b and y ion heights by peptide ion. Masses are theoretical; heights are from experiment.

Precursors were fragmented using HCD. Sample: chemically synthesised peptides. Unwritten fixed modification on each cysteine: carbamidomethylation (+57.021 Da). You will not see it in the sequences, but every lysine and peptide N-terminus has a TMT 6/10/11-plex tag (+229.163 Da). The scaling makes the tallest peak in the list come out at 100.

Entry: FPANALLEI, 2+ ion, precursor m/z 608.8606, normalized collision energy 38
132.102	5	y1
261.145	3	y2
374.229	1	y3
377.239	22	b1
545.328	13	b3
659.371	62	b4
730.409	100	b5
843.493	53	b6
956.577	6	b7
1085.619	2	b8

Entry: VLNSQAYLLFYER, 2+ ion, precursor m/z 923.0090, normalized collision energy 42
175.119	82	y1
304.162	11	y2
329.239	100	b1
442.323	36	b2
467.225	13	y3
556.366	33	b3
614.293	16	y4
643.398	17	b4
727.377	12	y5
771.456	31	b5
840.461	9	y6
842.493	60	b6
1003.525	8	y7
1005.557	33	b7
1074.562	8	y8
1118.641	14	b8
1202.620	5	y9
1231.725	4	b9
1289.652	9	y10
1403.695	10	y11
1516.779	13	y12
1670.899	2	b12

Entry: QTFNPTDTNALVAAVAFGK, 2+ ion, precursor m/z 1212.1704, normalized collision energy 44
358.229	86	b1
376.276	33	y1
433.297	42	y2
459.276	64	b2
580.366	32	y3
606.345	39	b3
651.403	35	y4
720.388	100	b4
750.471	14	y5
817.441	4	b5
821.508	10	y6
892.545	15	y7
918.488	7	b6
991.614	6	y8
1033.515	25	b7
1104.698	3	y9
1134.563	5	b8
1248.606	10	b9
1319.643	10	b10
1432.727	5	b11

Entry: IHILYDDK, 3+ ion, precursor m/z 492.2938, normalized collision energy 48
240.660	11	b2++
297.202	1	b3++
343.254	83	b1
376.276	25	y1
480.313	100	b2
491.303	15	y2
593.397	7	b3
606.330	12	y3
769.393	5	y4

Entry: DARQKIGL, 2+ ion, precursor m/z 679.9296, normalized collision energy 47
132.102	4	y1
189.123	6	y2
345.197	86	b1
416.234	27	b2
507.835	100	y7++
529.330	17	b5++
572.335	36	b3
585.872	5	b6++
614.382	8	b7++
659.465	21	y4
700.394	50	b4
787.524	17	y5
1014.662	39	y7

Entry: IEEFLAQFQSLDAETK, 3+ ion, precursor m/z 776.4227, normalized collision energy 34
343.254	7	b1
376.276	63	y1
472.297	7	b2
477.323	93	y2
560.806	2	y8++
601.339	19	b3
606.366	71	y3
634.340	1	y9++
677.403	69	y4
748.408	71	b4
792.430	100	y5
861.492	87	b5
905.514	25	y6
932.529	63	b6
992.546	39	y7
1060.588	73	b7
1120.605	8	y8
1207.656	17	b8
1267.673	5	y9
1335.715	4	b9

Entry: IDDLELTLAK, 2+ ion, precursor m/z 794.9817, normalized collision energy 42
343.254	5	b1
376.276	54	y1
447.313	35	y2
458.281	15	b2
560.397	16	y3
573.308	100	b3
661.445	22	y4
686.392	20	b4
774.529	10	y5
815.435	47	b5
903.571	6	y6
928.519	17	b6
1016.655	4	y7
1029.567	9	b7
1213.688	3	b9